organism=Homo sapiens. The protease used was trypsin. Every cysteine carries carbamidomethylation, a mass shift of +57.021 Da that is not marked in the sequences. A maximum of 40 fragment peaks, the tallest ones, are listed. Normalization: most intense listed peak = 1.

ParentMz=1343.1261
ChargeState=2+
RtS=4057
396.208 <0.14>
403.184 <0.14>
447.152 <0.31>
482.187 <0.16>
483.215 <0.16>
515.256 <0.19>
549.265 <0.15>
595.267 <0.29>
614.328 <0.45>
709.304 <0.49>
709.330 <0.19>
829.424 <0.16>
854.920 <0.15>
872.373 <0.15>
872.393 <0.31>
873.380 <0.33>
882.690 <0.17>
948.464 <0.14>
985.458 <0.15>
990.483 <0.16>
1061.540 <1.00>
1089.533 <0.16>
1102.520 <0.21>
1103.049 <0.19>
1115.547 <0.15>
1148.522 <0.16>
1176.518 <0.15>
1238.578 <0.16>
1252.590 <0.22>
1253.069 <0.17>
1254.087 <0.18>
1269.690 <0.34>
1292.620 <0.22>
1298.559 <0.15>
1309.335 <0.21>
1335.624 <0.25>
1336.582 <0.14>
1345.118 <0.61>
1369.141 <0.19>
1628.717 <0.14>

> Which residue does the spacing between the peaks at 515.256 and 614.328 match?
The spacing comes out at 99.072. That corresponds to valine (V), residue mass 99.068.

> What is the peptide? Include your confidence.
THYIVGYNLPSYEYLYNLGDQY (0.99)

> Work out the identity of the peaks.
{"y4+": 482.187, "b4+": 515.256, "y5+": 595.267, "b5+": 614.328, "y6+": 709.304, "y7+": 872.373, "b8+": 948.464, "y8+": 985.458, "b9+": 1061.540, "b18++": 1102.520, "y9+": 1148.522, "b21++": 1252.590, "y21++": 1292.620}

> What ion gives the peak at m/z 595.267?
m/z 595.267 is assigned as y5+, that is, the last 5 residues (LGDQY), charge 1+.